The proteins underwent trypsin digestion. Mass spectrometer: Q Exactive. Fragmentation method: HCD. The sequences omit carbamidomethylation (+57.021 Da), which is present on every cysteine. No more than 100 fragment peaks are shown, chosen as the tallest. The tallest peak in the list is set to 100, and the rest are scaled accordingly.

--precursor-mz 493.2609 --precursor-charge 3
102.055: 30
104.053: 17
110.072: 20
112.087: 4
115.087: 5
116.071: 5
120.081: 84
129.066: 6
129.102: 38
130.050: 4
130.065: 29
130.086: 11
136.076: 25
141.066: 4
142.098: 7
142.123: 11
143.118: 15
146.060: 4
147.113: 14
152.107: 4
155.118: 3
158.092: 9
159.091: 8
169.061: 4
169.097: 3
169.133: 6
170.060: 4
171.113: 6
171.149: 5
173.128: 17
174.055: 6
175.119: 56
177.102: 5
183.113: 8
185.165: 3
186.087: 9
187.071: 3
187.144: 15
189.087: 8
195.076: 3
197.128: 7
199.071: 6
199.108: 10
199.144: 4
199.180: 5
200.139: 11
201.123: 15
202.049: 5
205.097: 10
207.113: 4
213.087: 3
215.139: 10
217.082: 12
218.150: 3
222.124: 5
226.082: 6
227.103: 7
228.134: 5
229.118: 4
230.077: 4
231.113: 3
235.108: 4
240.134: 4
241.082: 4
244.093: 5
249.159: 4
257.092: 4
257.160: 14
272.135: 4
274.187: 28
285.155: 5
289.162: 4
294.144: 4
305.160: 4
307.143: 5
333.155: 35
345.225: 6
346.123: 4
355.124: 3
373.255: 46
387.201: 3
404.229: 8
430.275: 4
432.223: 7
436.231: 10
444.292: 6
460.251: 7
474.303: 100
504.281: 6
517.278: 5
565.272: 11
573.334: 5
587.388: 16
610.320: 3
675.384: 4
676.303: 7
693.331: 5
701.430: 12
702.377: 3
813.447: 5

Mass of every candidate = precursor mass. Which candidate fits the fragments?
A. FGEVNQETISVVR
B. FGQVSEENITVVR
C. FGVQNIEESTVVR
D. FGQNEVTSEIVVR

Option B, FGQVSEENITVVR. Totals of matched b and y ions: 4 for A, 9 for B, 6 for C and 5 for D.

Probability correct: 0.99
Peaks accounted for: 175.12: y1+, 274.19: y2+, 373.26: y3+, 474.30: y4+, 587.39: y5+, 701.43: y6+, 205.10: b2+, 333.16: b3+, 432.22: b4+, 158.09: y1-NH3+, 257.16: y2-NH3+, 813.45: y7-NH3+, 177.10: a2+, 305.16: a3+, 404.23: a4+, 171.15: VV-CO internal, 173.13: TV-CO internal, 183.11: TV-H2O internal, 186.09: GQ internal, 187.14: IT-CO internal, 189.09: SE-CO internal, 197.13: IT-H2O internal, 199.07: SE-H2O internal, 199.14: VV internal, 200.14: QV-CO internal, 201.12: TV internal, 215.14: IT internal, 217.08: SE internal, 226.08: EN-H2O internal, 228.13: QV internal, 244.09: EN internal, 285.16: GQV internal, 346.12: SEE internal, 102.06: immonium E, 112.09: immonium R-NH3, 120.08: immonium F
Further peaks fit a co-eluting peptide: KLDFM[Oxidation]MQEFNR, charge 3, m/z 492.23; its peaks: 289.16: y2+, 436.23: y3+, 504.28: b4+, 565.27: y4+, 693.33: y5+